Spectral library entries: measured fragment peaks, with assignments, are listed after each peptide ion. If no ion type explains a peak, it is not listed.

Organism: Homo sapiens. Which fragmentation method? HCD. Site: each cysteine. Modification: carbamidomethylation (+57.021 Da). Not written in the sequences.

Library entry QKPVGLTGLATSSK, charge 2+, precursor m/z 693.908
129.103 26 y(1)-18
157.134 3 int LA-28
169.135 7 int PV-28
185.130 1 int LA
197.130 6 int PV
234.146 3 y(2)
239.152 56 b(2)-18
240.136 33 b(2)-17
254.151 2 int PVG
257.162 2 b(2)
321.180 2 y(3)
337.190 1 b(3)-17
367.237 2 int PVGL
422.228 2 y(4)
436.260 3 b(4)-17
493.268 5 y(5)
556.827 2 y(12)-18^2
565.830 23 y(12)^2
606.366 3 b(6)-17
629.880 3 y(13)^2
663.374 10 y(7)
684.901 38 prec-18^2
685.395 49 prec-17^2
764.419 18 y(8)
877.508 5 y(9)
934.528 25 y(10)
1033.602 5 y(11)
1112.641 3 y(12)-18
1130.651 100 y(12)
Certainty: 0.99

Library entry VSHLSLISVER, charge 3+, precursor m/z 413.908
102.056 4 immonium E
110.072 39 immonium H
112.087 3 immonium R-17
158.093 6 y(1)-17
159.113 25 a(2)
169.098 3 b(2)-18
173.129 5 int LS-28
175.119 37 y(1)
183.113 2 int LS-18
187.108 8 b(2)
197.103 2 int SH-28
201.124 4 int LS
223.156 3 int HL-28
225.098 11 int SH
229.118 2 int VE
245.635 2 y(4)^2
251.151 7 int HL
286.150 2 y(2)-18
287.135 10 y(2)-17
304.162 21 y(2)
306.157 7 b(3)-18
320.171 4 int SHL-18
324.167 16 b(3)
338.182 11 int SHL
386.201 2 y(3)-17
403.230 20 y(3)
409.257 2 a(4)
425.215 4 int SHLS
437.252 7 b(4)
472.252 2 y(4)-18
473.238 2 y(4)-17
490.263 100 y(4)
496.290 2 a(5)
506.272 19 b(5)-18
524.284 14 b(5)
603.346 11 y(5)
609.371 4 a(6)
619.357 19 b(6)-18
637.368 13 b(6)
Certainty: 0.99